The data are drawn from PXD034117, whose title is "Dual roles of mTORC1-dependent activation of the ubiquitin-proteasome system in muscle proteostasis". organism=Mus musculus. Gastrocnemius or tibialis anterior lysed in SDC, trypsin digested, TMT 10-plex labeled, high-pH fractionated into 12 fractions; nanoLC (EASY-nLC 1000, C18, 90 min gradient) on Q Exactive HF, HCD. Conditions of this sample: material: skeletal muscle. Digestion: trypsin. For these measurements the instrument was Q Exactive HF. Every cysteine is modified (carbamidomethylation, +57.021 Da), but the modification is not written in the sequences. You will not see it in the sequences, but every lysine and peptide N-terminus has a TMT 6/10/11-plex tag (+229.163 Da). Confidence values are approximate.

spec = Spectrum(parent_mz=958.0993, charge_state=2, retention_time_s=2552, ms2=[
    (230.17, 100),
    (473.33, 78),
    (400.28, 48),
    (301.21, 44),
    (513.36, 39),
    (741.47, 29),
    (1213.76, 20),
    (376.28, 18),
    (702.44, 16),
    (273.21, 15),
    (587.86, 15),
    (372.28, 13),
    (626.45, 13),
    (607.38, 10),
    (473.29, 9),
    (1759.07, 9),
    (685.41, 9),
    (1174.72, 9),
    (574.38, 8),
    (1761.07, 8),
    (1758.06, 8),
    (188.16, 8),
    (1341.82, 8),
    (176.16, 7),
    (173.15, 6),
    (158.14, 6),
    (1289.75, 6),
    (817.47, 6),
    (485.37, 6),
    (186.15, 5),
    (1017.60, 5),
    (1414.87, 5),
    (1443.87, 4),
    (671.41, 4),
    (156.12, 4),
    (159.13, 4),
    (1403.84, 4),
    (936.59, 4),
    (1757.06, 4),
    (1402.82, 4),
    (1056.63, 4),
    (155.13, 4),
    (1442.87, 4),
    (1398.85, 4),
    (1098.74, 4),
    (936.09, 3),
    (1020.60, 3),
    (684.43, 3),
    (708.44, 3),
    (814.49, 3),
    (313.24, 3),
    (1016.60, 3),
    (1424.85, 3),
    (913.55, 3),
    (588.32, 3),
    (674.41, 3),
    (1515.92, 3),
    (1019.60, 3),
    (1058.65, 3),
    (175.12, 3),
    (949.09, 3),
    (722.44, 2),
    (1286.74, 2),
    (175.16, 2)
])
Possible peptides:
1) AVLIDKDQTPK | 99%
Elemental formula: C78[13C]12H154N17[15N]3O24
Theoretical neutral mass: 1914.1758 Da
Precursor error: +4.3 ppm
Matched intensity: 81%
Backbone bonds with an ion: 10 of 10
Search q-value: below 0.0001
Measured neutral mass: 1914.184 Da
Explained peaks: tag ion at 230.17; a1 at 273.21; b1 at 301.21; a2 at 372.28; y1 at 376.28; b2 at 400.28; internal DK at 473.29; y2 at 473.33; a3 at 485.37; b3 at 513.36; y3 at 574.38; y6(2+) at 587.86; internal DKD at 588.32; b7(2+) at 607.38; b4 at 626.45; b8(2+) at 671.41; y4-17 at 685.41; y4 at 702.44; b5 at 741.47; y5 at 817.47; parent-18(2+) at 949.09; b6 at 1098.74; y6 at 1174.72; b7 at 1213.76; y7 at 1289.75; b8 at 1341.82; y8 at 1402.82; y8+i at 1403.84; a9 at 1414.87; b9-18 at 1424.85; b9 at 1442.87; b9+i at 1443.87; y9 at 1515.92